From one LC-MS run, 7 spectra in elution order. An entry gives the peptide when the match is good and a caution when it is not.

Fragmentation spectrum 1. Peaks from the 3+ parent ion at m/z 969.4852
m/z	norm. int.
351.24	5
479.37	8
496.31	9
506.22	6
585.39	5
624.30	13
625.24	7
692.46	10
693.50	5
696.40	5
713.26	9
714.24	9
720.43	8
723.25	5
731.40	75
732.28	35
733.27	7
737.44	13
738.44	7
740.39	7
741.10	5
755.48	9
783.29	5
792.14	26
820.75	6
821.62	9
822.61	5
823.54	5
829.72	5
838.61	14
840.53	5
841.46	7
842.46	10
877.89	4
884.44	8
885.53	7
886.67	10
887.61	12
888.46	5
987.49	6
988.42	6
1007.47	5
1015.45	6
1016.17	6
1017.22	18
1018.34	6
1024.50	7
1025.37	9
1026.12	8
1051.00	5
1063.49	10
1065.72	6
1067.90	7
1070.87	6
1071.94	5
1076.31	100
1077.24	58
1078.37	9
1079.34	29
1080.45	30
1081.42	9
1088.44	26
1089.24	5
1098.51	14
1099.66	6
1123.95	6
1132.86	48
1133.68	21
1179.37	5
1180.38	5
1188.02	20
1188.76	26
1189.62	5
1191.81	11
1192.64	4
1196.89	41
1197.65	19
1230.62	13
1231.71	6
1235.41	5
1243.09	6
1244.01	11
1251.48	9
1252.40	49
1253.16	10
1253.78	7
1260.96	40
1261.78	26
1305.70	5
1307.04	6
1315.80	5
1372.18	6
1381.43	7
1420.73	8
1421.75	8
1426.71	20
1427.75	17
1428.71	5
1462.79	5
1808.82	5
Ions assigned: y4 at 506.22, y6 at 731.40, y8 at 987.49, y10 at 1230.62, y12 at 1426.71, y13^2 at 792.14, y17^2 at 1025.37, y18^2 at 1076.31, y19^2 at 1132.86, y19^3 at 755.48, y20^2 at 1196.89, y21^2 at 1260.96, b12^2 at 741.10, b17^2 at 1024.50, b18^2 at 1088.44, y7-18 at 841.46, y7-17 at 842.46, y9-18 at 1098.51, b7-17 at 840.53, b12-18 at 1462.79, b21^2 or y21-18^2 at 1251.48, y6 iso1 at 732.28, y10 iso1 at 1231.71, y12 iso1 at 1427.75
Likeliest peptide: EAK[Carboxymethyl]QQITQNPQRPVNEQQPQTEEK 70%

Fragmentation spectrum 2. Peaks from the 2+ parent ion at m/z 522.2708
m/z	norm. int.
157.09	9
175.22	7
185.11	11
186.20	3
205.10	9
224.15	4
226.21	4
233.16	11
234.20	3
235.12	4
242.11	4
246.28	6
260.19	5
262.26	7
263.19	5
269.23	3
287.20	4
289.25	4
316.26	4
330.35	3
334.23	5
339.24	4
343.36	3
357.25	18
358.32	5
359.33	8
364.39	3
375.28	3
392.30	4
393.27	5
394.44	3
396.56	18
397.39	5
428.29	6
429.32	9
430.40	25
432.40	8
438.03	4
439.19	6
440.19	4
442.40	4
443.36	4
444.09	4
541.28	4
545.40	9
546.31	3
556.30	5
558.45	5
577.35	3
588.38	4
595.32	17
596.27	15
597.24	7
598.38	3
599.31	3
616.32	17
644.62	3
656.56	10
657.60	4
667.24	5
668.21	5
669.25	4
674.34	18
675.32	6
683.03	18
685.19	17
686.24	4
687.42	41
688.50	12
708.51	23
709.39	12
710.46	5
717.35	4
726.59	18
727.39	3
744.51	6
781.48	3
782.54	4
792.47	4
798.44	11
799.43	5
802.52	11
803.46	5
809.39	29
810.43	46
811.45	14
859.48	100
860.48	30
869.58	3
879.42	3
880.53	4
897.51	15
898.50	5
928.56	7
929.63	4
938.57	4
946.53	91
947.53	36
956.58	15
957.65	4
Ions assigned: y2 at 246.28, y3 at 359.33, y5 at 616.32, y6 at 687.42, y7 at 802.52, y8 at 859.48, y8^2 at 430.40, y9 at 946.53, b2 at 185.11, b3 at 242.11, b4 at 357.25, b5 at 428.29, b6 at 556.30, b7 at 685.19, b8 at 798.44, b9 at 897.51, y9-18 at 928.56, b3-18 at 224.15, b4-18 at 339.24, b7-18 at 667.24, b7-17 at 668.21, b9-18 at 879.42, a2 at 157.09, b4 iso1 at 358.32, b7 iso1 at 686.24, y6 iso1 at 688.50, b8 iso1 at 799.43, y7 iso1 at 803.46, y8 iso1 at 860.48, b9 iso1 at 898.50, y9-18 iso1 at 929.63, y9 iso1 at 947.53
Likeliest peptide: PSGDAQELVK 99%
Organism: Bdellovibrio bacteriovorus

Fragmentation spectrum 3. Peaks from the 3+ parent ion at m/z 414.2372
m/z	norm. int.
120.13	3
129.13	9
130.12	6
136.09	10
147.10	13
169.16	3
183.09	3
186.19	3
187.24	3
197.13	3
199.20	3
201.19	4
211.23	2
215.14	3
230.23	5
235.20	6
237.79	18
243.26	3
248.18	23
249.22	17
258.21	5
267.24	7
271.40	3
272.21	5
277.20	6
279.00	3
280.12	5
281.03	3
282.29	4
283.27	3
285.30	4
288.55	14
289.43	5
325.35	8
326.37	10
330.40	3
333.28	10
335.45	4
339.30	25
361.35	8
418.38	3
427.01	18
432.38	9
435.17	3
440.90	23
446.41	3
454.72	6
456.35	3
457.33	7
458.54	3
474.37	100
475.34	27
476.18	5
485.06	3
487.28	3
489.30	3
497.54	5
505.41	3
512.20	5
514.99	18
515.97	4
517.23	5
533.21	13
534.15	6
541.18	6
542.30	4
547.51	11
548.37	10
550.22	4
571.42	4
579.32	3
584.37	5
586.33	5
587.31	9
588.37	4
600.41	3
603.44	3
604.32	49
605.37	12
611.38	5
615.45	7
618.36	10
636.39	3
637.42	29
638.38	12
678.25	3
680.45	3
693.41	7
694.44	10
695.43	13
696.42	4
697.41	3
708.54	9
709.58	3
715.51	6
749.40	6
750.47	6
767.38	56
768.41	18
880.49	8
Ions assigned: y1 at 147.10, y2 at 248.18, y3 at 361.35, y4 at 474.37, y4^2 at 237.79, y5 at 637.42, y6 at 708.54, y9^2 at 547.51, b2 at 333.28, b4 at 533.21, b5 at 604.32, b6 at 767.38, b7 at 880.49, b7^2 at 440.90, y1-18 at 129.13, y4-18 at 456.35, b5-17 at 587.31, immonium Y at 136.09, y4 iso1 at 475.34, b4 iso1 at 534.15, b5-17 iso1 at 588.37, b5 iso1 at 605.37, y5 iso1 at 638.38, y6 iso1 at 709.58, b6 iso1 at 768.41
Likeliest peptide: FK[Carbamidomethyl]AEAYILTK 70%

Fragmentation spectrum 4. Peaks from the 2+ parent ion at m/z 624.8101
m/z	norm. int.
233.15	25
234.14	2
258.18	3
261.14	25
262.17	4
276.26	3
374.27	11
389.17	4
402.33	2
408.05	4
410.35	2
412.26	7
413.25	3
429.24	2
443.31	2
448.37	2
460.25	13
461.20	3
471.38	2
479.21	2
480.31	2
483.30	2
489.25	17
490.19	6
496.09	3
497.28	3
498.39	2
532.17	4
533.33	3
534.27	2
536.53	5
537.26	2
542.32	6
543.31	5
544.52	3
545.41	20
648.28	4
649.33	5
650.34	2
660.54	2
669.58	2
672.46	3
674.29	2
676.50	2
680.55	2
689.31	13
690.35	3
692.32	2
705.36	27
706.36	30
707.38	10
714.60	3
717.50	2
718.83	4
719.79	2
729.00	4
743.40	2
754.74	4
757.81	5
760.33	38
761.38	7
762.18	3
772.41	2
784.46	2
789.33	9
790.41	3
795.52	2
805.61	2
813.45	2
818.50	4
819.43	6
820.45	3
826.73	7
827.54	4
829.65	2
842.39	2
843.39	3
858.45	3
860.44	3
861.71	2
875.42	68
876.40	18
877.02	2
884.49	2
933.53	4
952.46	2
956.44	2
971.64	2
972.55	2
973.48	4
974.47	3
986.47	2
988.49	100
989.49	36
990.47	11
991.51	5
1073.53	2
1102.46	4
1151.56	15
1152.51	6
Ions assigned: y2 at 276.26, y3 at 389.17, y4 at 460.25, y6 at 689.31, y7 at 760.33, y8 at 875.42, y9 at 988.49, y10 at 1151.56, b2 at 261.14, b3 at 374.27, b4 at 489.25, b6 at 674.29, b7 at 789.33, b8 at 860.44, b9 at 973.48, b10 at 1102.46, y2-18 at 258.18, y7-17 at 743.40, b5-18 at 542.32, b7-17 at 772.41, b8-18 at 842.39, b8-17 at 843.39, b9-17 at 956.44, a2 at 233.15, b4 iso1 at 490.19, y6 iso1 at 690.35, b7 iso1 at 790.41, y8 iso1 at 876.40, b9 iso1 at 974.47, y9 iso1 at 989.49, y10 iso1 at 1152.51
Likeliest peptide: PYLDANDAIEK 99%
Organism: Bdellovibrio bacteriovorus

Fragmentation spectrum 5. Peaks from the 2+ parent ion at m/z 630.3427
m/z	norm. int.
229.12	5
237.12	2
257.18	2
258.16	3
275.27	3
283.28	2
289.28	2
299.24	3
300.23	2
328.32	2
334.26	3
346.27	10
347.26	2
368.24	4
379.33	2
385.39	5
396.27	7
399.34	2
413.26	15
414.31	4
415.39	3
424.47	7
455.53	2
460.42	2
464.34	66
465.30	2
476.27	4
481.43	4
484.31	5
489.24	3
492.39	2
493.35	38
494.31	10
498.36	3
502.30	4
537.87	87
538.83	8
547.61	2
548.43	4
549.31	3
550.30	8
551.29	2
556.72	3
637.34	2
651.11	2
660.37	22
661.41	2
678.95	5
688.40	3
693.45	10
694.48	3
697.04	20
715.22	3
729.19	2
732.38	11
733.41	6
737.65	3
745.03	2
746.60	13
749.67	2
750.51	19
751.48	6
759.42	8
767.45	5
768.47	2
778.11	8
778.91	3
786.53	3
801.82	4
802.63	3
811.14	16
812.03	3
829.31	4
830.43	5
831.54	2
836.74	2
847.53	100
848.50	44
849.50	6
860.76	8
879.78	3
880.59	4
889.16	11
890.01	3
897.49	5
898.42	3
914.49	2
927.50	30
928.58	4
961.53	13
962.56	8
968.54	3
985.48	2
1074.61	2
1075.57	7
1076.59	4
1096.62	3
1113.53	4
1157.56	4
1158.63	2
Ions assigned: y2 at 275.27, y3 at 346.27, y4 at 493.35, y6 at 693.45, y7 at 750.51, y8 at 847.53, y9 at 961.53, y10 at 1075.57, b3 at 299.24, b4 at 413.26, b8 at 767.45, b9 at 914.49, b10 at 985.48, b11 at 1113.53, y2-18 at 257.18, y2-17 at 258.16, y4-17 at 476.27, y7-18 at 732.38, b4-17 at 396.27, b5-18 at 492.39, b6-17 at 550.30, b7-17 at 637.34, b9-17 at 897.49, b10-17 at 968.54, b11-17 at 1096.62, b4 iso1 at 414.31, y4 iso1 at 494.31, b6-17 iso1 at 551.29, y6 iso1 at 694.48, y7 iso1 at 751.48, b8 iso1 at 768.47, y8 iso1 at 848.50, b9-17 iso1 at 898.42, y9 iso1 at 962.56, y10 iso1 at 1076.59
Likeliest peptide: LANNPGSIFAQK 99%
Organism: Bdellovibrio bacteriovorus

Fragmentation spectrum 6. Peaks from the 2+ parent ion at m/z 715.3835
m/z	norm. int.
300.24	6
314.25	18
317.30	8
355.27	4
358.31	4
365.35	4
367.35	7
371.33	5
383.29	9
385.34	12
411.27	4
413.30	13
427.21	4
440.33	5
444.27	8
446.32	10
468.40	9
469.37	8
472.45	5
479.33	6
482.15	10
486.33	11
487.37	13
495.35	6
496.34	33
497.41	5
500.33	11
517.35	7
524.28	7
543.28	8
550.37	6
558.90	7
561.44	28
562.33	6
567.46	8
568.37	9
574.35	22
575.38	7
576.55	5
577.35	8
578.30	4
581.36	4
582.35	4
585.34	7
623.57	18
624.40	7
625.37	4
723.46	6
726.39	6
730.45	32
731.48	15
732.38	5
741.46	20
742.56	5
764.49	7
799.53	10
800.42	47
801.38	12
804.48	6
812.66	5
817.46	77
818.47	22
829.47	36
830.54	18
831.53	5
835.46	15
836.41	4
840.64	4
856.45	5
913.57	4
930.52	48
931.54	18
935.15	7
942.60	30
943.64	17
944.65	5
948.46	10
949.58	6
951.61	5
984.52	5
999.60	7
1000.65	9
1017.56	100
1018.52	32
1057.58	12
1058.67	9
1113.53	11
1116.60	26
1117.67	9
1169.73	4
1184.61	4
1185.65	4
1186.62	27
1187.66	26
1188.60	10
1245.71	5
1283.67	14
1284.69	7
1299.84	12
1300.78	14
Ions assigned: y3 at 317.30, y4 at 446.32, y5 at 517.35, y6 at 574.35, y8 at 817.46, y9 at 930.52, y10 at 1017.56, y11 at 1116.60, y11^2 at 558.90, y12 at 1245.71, y12^2 at 623.57, b3 at 314.25, b4 at 413.30, b5 at 500.33, b7 at 741.46, b8 at 856.45, b10 at 984.52, b11 at 1113.53, b12 at 1184.61, b13 at 1283.67, y3-17 at 300.24, y8-17 at 800.42, y10-18 at 999.60, b7-18 at 723.46, a4 at 385.34, a6 at 585.34, y6 iso1 at 575.38, b7 iso1 at 742.56, y8-17 iso1 at 801.38, y8 iso1 at 818.47, y9 iso1 at 931.54, y10 iso1 at 1018.52, y11 iso1 at 1117.67, b13 iso1 at 1284.69
Likeliest peptide: LAEVSLQN[Deamidated]GAEAVK 99%

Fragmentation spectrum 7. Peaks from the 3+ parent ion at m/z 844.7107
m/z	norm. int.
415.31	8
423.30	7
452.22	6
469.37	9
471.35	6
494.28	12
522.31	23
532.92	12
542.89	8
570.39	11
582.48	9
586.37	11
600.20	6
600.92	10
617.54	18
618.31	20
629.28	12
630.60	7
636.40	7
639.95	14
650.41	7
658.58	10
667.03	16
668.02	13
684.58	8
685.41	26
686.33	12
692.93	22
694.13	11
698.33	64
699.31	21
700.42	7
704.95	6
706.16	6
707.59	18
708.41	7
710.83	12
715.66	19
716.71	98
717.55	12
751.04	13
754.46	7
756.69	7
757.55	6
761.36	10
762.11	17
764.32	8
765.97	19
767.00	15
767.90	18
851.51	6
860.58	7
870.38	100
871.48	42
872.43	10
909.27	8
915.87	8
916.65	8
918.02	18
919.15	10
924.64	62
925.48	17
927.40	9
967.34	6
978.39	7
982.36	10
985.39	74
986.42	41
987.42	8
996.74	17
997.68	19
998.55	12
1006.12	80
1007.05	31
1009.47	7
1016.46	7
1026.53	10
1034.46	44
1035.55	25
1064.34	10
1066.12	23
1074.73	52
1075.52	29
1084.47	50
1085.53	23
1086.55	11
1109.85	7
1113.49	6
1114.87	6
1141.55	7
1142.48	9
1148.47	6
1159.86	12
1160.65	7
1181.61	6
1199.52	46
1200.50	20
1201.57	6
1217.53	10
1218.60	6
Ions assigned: y3 at 469.37, y4 at 570.39, y5 at 698.33, y7 at 870.38, y8 at 985.39, y9 at 1084.47, y9^2 at 542.89, y10 at 1199.52, y10^2 at 600.20, y11^2 at 692.93, y15^2 at 924.64, y16^2 at 1006.12, y17^2 at 1074.73, y17^3 at 716.71, b5 at 522.31, b6 at 685.41, b9 at 1034.46, b10 at 1148.47, b15^2 at 860.58, b16^2 at 918.02, y3-17 at 452.22, y8-18 at 967.34, b9-18 at 1016.46, b6 iso1 at 686.33, y5 iso1 at 699.31, y7 iso1 at 871.48, y8 iso1 at 986.42, b9 iso1 at 1035.55, y9 iso1 at 1085.53, y10 iso1 at 1200.50
Likeliest peptide: VDGLHYFSDNK[Carbamidomethyl]DVDGDQTYMR 90%
Organism: Escherichia coli

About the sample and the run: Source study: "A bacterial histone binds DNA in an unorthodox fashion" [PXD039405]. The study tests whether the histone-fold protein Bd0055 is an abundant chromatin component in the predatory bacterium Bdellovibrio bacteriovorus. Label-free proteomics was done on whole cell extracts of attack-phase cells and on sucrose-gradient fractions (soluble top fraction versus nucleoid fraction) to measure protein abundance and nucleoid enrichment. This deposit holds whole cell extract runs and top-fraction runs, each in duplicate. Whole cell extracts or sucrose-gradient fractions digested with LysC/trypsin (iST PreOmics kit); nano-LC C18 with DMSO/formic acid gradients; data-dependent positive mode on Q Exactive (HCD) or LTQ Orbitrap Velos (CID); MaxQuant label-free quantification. Sample details: organism: Bdellovibrio bacteriovorus; material: cells; extract: sucrose gradient top fraction (soluble cytosolic proteins); method: LTQ Orbitrap Velos, CID, 120 min stepped gradient. Digest: trypsin. Fragmentation used: CID. Fragment m/z values are accurate only to about 0.5.